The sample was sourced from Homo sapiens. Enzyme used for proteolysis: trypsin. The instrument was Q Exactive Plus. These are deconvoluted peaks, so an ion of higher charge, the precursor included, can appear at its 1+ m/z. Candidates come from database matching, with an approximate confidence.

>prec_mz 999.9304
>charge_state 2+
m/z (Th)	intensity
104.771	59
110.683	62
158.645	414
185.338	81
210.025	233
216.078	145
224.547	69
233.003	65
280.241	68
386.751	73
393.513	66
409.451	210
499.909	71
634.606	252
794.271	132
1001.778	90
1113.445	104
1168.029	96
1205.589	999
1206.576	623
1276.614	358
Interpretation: M[Oxidation]MEDAEAPGEQLYQQSR
Match probability: 35%
Alternatives: MM[Oxidation]EDAEAPGEQLYQQSR (25%)
Same sequence; the site is what is uncertain.
Observed mass: 1997.846 Da
What each peak is for the first candidate: 1205.589 -> y10, 1276.614 -> y11, 794.271 -> b7